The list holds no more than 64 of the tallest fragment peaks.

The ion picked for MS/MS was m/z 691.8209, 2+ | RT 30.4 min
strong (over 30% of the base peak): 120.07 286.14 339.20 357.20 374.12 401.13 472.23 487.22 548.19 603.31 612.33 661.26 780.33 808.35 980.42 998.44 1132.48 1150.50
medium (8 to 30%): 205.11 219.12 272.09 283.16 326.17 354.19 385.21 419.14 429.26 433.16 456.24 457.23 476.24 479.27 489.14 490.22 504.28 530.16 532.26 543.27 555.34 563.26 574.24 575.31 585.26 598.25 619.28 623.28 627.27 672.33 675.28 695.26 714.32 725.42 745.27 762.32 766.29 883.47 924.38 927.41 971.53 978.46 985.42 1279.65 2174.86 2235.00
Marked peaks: y7 (780.33), y8 +F (927.41), y9 +A (998.44), b3 +GDL (286.14), b4 +V (385.21), b5 +A (456.24), b6 +F (603.31), b11 (1150.50), y6-H2O (675.28), y7-H2O (762.32), y9-H2O (980.42), b7-H2O (672.33), b11-H2O (1132.48), int. DEE (374.12), int. SSDE (419.14)
Call: GDLVAFSSDEELT, probable, 90%
Modifications: none; Chemical formula: C59H91N13O25; Calculated monoisotopic mass: 1381.6249 Da; Share of listed intensity explained: 35%; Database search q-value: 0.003; Source protein: Sequestosome-1 (SQSTM1, Q13501); Protein positions: 72-84; Organism: Homo sapiens; Neutral mass: 1381.627 Da

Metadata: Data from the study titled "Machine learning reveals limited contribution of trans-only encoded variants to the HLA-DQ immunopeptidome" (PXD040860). The specimen is from Homo sapiens. Recorded for this sample: run type: fraction series; strain: IHW09063; material: HLA-homozygous B lymphoblastoid cells; medium: RPMI with 15% fetal bovine serum and sodium pyruvate; extract: HLA-DQ-bound peptides (SPVL3 antibody affinity eluate); fraction: RP-HPLC fraction 22. Keep in mind that nobody digested this sample with a protease before measuring it. Spectrometer: TripleTOF 5600.